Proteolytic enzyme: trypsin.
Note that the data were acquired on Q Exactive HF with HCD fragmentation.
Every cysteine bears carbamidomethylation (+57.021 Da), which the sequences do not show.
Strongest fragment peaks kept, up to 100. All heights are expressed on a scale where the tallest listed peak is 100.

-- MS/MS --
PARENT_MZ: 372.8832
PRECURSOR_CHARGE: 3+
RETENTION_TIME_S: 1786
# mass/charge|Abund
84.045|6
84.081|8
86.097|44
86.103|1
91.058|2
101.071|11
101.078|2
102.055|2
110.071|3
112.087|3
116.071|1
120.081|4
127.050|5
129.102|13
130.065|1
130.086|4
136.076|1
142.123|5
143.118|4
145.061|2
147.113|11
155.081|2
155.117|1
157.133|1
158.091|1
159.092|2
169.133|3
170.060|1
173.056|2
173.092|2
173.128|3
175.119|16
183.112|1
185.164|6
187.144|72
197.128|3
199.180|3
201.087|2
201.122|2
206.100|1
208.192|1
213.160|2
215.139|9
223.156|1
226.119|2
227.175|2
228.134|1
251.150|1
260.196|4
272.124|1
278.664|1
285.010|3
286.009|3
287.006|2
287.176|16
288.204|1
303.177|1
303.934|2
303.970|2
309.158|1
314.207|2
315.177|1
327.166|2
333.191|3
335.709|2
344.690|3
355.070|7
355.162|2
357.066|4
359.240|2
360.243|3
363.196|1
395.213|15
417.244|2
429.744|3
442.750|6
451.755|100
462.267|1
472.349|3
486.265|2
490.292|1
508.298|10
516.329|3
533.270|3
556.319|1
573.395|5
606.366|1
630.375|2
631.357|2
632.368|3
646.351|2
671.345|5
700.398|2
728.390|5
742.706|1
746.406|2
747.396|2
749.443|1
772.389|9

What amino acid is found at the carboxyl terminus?
That is arginine (R).

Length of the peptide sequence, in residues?
Number of residues: 9.

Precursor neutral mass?
1115.628 Da; that is (m/z − 1.00728) times 3.

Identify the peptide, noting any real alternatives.
1) TIITDRIER (confidence 99%)

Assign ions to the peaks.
{"y1": 175.119, "y3": 417.244, "y4++": 287.176, "y5++": 344.690, "y6++": 395.213, "y7++": 451.755, "y8++": 508.298, "b2": 215.139, "b6": 700.398, "y1-NH3": 158.091, "y4-NH3": 556.319, "y4-NH3++": 278.664, "y5-NH3": 671.345, "y6-NH3": 772.389, "y7-H2O++": 442.750, "b2-H2O": 197.128, "a2": 187.144, "internal II-CO": 199.180, "internal II": 227.175, "internal ITDR": 486.265, "imm E-H2O": 84.045, "imm L/I": 86.097, "imm E": 102.055, "imm R-NH3": 112.087}